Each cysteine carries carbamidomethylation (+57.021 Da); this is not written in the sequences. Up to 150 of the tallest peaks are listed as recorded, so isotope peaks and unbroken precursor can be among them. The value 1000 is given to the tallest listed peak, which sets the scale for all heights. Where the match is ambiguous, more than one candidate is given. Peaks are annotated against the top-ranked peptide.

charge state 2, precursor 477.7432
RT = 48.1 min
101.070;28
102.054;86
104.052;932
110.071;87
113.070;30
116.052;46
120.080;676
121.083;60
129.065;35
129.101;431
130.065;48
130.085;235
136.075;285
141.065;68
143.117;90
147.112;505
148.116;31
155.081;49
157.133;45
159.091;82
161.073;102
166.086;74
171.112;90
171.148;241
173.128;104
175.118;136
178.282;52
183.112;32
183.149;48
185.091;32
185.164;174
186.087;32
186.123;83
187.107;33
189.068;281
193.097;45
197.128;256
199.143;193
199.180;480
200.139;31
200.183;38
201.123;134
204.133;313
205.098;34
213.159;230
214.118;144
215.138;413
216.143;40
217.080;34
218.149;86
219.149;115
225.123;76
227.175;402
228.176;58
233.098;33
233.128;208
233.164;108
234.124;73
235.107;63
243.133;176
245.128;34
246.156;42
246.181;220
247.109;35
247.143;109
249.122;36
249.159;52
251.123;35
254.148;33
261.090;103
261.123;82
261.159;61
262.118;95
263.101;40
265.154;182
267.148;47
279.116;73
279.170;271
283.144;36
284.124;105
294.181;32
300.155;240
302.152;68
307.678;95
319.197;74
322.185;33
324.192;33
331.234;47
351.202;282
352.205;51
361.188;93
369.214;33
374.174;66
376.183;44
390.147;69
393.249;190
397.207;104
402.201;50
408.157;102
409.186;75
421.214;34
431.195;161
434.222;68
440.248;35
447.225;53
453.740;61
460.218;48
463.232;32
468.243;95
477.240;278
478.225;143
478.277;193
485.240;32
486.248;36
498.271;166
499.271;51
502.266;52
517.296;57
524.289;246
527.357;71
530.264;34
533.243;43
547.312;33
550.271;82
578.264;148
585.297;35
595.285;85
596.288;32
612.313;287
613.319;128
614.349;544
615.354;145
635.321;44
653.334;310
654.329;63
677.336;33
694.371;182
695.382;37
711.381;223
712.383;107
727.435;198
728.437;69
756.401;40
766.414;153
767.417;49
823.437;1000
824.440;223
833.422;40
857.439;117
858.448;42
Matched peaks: y1 +K at 147.112, y2 +V at 246.181, y3 +F at 393.249, y4 +M at 524.289, y5 +E at 653.334, y6 +L at 766.414, y7 +G at 823.437, b2 +MG at 189.068, b3 +L at 302.152, b4 +E at 431.195, y1-18 at 129.101, y1-17 at 130.085, y5-18 at 635.321, a2 at 161.073, internal GLE at 300.155, internal LEM at 374.174, internal EMF-18 at 390.147, internal EMF at 408.157, E immonium at 102.054, M immonium at 104.052, F immonium at 120.080, F immonium isotope at 121.083, y1 isotope at 148.116, y6 isotope at 767.417, y7 isotope at 824.440
What it could be: {"MGLEMFVK": "99%"}
Modified residues: none; Molecular formula: C43H71N9O11S2; Precursor mass error: +0.4 ppm; Explained intensity: 34%; Bond coverage: 7 of 7; Neutral mass: 953.472 Da; Residues the ladder does not order: none

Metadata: For digestion, trypsin was used. The measurements were made on Orbitrap Fusion Lumos.